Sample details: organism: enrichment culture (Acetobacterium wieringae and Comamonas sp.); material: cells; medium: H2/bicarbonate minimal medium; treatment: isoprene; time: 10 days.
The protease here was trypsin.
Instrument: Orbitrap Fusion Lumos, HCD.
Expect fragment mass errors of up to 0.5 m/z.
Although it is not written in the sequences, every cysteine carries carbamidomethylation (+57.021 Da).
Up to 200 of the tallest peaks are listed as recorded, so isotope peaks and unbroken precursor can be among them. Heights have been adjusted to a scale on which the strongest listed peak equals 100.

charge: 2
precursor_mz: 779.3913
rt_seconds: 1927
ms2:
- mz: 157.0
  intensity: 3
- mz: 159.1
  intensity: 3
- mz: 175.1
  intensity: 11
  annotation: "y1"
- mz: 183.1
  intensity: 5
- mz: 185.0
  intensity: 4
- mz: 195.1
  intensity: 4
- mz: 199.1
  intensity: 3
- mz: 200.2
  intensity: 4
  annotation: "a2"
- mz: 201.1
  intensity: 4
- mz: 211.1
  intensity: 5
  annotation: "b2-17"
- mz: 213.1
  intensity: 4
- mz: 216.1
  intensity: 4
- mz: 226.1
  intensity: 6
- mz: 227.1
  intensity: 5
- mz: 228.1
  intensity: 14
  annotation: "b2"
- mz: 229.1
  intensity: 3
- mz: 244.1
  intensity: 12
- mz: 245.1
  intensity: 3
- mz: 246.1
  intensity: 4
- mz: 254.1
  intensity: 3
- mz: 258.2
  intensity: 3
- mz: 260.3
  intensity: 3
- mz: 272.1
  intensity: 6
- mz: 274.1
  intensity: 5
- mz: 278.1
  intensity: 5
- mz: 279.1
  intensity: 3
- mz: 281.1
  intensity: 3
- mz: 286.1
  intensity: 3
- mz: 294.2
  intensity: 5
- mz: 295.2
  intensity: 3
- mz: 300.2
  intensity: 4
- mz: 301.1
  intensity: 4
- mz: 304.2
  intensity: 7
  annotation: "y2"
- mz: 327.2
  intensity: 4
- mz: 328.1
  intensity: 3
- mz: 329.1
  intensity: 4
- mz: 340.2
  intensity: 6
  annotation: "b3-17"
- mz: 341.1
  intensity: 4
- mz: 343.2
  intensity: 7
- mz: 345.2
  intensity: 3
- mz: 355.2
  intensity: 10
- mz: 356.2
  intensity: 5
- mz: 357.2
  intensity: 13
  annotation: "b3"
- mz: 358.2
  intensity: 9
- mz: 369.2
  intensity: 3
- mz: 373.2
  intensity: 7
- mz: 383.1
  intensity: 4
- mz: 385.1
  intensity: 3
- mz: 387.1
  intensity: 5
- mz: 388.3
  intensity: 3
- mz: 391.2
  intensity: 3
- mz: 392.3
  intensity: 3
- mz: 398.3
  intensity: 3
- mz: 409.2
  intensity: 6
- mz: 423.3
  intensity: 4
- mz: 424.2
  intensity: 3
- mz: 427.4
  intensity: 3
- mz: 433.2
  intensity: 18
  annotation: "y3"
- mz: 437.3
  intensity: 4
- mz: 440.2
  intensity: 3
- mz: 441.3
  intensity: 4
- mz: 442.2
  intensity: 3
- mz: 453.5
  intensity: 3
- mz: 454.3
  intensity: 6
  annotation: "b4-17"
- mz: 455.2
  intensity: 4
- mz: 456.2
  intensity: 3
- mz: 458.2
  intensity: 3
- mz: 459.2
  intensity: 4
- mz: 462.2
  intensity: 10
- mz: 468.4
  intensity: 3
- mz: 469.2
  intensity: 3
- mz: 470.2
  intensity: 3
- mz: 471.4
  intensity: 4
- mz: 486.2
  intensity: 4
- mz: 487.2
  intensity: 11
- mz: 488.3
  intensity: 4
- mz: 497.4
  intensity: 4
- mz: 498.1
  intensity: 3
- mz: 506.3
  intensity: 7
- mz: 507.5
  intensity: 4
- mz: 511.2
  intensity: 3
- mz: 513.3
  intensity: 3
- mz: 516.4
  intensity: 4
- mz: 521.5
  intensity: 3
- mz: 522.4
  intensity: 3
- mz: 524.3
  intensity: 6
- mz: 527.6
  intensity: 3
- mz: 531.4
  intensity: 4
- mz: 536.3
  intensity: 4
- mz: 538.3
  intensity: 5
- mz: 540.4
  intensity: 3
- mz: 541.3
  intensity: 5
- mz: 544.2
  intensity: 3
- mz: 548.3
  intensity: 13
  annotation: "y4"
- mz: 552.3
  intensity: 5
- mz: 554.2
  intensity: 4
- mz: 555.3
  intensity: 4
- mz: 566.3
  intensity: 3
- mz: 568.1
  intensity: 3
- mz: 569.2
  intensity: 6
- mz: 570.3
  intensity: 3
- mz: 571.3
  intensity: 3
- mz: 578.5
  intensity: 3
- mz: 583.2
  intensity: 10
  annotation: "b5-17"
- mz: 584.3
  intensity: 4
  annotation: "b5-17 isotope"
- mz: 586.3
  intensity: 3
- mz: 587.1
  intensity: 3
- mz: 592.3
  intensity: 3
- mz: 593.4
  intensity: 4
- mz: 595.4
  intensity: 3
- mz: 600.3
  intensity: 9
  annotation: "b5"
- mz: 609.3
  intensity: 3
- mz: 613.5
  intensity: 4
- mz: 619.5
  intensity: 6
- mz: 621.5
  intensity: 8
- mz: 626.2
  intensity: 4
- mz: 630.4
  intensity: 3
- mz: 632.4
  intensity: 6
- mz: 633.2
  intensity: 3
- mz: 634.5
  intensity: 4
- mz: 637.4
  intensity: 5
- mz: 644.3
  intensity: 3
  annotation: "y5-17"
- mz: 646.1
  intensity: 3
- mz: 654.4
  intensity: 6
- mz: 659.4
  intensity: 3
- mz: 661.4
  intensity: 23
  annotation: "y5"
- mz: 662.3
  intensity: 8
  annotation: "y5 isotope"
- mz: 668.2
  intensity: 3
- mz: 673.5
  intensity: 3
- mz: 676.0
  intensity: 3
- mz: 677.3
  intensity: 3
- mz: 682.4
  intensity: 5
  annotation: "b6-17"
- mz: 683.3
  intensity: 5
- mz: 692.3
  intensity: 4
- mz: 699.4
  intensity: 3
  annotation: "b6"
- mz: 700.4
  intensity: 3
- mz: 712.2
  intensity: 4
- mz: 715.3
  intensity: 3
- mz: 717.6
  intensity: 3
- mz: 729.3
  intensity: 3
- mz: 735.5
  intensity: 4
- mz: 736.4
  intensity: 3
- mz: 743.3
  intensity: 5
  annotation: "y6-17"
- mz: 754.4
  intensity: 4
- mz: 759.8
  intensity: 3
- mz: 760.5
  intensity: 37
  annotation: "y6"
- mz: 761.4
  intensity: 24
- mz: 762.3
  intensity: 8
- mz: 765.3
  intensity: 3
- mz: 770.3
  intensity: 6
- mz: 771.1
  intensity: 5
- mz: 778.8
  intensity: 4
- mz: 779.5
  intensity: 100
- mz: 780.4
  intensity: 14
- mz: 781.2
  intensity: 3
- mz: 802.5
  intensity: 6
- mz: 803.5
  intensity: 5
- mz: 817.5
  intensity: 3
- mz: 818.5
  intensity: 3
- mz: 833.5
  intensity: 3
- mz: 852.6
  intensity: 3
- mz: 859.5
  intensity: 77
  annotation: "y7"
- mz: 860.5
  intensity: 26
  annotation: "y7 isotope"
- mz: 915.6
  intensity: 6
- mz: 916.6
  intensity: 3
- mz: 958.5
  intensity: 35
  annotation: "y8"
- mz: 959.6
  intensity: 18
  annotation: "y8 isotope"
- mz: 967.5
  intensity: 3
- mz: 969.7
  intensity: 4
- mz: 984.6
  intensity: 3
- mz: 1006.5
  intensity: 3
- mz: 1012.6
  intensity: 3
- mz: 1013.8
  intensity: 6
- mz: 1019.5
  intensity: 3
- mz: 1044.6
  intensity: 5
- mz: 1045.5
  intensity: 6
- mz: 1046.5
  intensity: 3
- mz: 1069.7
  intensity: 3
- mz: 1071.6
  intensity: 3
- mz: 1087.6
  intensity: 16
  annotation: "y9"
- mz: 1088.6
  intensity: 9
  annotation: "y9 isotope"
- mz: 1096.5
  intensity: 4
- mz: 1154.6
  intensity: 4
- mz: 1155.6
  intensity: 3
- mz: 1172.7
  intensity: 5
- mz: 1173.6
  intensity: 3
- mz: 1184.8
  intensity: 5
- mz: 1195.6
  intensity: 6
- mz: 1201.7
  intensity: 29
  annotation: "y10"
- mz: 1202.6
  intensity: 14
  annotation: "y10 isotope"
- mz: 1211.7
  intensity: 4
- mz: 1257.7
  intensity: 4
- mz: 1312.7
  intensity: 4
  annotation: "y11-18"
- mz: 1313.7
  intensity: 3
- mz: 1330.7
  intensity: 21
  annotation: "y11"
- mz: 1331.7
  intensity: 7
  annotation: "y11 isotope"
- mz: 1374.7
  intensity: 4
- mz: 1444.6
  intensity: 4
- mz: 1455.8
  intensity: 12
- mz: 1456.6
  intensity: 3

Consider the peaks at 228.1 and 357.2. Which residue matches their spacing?
They sit 129.1 apart, and that matches glutamate (E) (residue mass 129.0).

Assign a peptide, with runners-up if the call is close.
LNENEVVVLDEER
Assignment confidence: 99%

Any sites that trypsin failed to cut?
No missed sites.